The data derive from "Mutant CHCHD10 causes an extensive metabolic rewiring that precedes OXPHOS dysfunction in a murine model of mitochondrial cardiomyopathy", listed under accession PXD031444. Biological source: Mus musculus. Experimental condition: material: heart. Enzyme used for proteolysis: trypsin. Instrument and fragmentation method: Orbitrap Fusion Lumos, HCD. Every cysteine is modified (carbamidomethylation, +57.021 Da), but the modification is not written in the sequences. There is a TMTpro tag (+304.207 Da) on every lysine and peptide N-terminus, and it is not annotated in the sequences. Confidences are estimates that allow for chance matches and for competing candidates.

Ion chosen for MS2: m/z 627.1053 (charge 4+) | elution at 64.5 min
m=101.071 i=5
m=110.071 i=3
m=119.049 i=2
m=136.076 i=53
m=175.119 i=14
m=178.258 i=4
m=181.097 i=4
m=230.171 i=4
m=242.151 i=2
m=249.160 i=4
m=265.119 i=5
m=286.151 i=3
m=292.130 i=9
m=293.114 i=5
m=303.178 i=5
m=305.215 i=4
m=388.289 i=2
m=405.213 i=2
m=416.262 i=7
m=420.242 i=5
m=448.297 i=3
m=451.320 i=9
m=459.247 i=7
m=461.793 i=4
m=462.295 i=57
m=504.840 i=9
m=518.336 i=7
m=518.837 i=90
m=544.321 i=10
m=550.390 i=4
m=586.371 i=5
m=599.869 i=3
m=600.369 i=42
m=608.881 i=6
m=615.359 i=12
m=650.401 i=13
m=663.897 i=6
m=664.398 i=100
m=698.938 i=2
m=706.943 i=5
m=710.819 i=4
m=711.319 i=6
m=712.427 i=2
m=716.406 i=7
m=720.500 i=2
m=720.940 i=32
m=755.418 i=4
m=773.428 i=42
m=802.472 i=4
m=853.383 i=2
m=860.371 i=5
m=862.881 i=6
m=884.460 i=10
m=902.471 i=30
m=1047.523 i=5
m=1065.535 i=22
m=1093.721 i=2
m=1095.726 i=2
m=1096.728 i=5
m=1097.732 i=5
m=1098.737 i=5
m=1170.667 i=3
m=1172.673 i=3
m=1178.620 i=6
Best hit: DAKIYQIYEGTAQIQR
Probability: 99%
Other possibilities: -
Modifications: only the fixed ones; Chemical formula: C100[13C]14H183N25[15N]4O33; Calculated mass: 2504.3884 Da; Explained intensity: 79%; Bond coverage: 14 of 15; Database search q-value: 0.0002; Taxon: Mus musculus; Neutral mass: 2504.392 Da; Order taken from the database: A2-K3
Peak assignments:
imm. Q: 101.071
imm. Y: 136.076
y1: 175.119
internal-QI: 242.151
internal-YE-CO: 265.119
y2-NH3: 286.151
internal-YQ: 292.130
internal-YE: 293.114
y2: 303.178
intact tag: 305.215
internal-IYQ: 405.213
y3: 416.262
b1: 420.242
b3 2+: 462.295
b4 2+: 518.837
y4: 544.321
b5 2+: 600.369
y5: 615.359
b6 2+: 664.398
b7-NH3 2+: 712.427
y6: 716.406
b7 2+: 720.940
y7-H2O: 755.418
y7: 773.428
b8 2+: 802.472
y8-H2O: 884.460
y8: 902.471
y9-H2O: 1047.523
y9: 1065.535
y10: 1178.620